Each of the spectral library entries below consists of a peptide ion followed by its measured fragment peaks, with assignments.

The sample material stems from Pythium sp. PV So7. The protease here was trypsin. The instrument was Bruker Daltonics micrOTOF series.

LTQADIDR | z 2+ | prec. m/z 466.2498
```
589.294/999 y5,
717.350/860 y6,
818.398/455 y7,
403.224/307 y3,
829.047/283,
518.256/280 y4,
700.326/271 y6-17,
350.178/151 y6-18(2+),
726.209/122,
828.376/106,
699.343/85 y6-18,
728.354/71,
370.661/52,
525.828/48,
784.372/40
```
Estimated confidence: high

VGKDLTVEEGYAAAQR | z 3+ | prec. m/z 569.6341
```
516.287/999 y5,
445.251/624 y4,
736.373/548 y7,
713.416/381 b7,
865.417/369 y8,
679.354/329 y6,
1028.520/261 b10,
614.349/210 b6,
374.213/169 y3,
695.406/166 b7-18,
596.335/158 b6-18,
994.467/156 y9,
842.474/146 b8,
582.320/113,
868.424/89,
514.765/79 b10(2+),
805.396/74,
421.729/70 b8(2+),
971.502/62 b9,
847.404/54 y8-18,
563.951/51 parent-17(3+),
567.260/50,
428.222/47 y4-17,
545.276/46,
533.308/46,
400.224/44 b4,
492.162/43,
565.292/43,
343.210/40,
498.895/40
```
Estimated confidence: high